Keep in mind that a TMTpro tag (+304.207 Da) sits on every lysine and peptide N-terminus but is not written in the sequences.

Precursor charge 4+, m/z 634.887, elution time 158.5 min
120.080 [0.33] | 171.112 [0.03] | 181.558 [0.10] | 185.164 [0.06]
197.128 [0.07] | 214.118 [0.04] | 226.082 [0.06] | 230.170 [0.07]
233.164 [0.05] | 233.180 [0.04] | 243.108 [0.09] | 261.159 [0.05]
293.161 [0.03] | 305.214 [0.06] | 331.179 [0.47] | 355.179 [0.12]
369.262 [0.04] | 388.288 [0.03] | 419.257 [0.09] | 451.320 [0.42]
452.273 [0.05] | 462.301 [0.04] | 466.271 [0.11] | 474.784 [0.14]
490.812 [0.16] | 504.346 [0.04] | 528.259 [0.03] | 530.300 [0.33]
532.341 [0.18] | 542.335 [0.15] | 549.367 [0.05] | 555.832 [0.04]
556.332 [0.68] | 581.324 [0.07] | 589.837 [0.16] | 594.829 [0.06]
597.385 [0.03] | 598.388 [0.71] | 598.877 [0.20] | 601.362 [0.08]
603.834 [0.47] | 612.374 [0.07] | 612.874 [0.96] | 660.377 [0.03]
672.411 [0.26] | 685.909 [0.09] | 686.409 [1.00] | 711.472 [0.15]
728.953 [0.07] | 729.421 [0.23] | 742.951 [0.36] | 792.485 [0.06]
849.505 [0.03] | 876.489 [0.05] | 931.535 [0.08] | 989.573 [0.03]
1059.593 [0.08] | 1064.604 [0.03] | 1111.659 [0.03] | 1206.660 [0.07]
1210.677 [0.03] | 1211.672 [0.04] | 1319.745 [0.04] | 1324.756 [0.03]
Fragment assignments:
120.080 → immonium F
214.118 → int(VN)
233.164 → int(LF-28)
243.108 → int(NQ)
261.159 → int(LF)
305.214 → whole tag
369.262 → b1^2+
451.320 → y1
462.301 → b2^2+
490.812 → b3^2+
556.332 → b4^2+
598.388 → y2
612.874 → b5^2+
686.409 → b6^2+
711.472 → y3
742.951 → b7^2+
792.485 → b8^2+
849.505 → b9^2+
1111.659 → b4
Matches: {"KWGMLFLVNQLFK": "99%"}
Formula: C104[13C]21H197N21[15N]6O25S
Theoretical neutral mass: 2535.5221 Da
Explained intensity: 54%
Bond coverage: 12 of 12
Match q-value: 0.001
Protein: PCI domain-containing protein 2 (PCID2, Q5JVF3)
Residues: 165-177
Organism: Homo sapiens
Measured neutral mass: 2535.519 Da
Residues whose order the peaks leave open: none

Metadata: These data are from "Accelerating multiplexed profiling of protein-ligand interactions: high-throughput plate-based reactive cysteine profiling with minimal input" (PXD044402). Sample source (organism): Homo sapiens. Sample details: strain: HEK293T; material: cell lysate; extract: DBIA-labelled cysteine peptides, streptavidin enrichment. The proteins underwent trypsin digestion. Instrument used: Orbitrap Eclipse. Fragmentation used: HCD.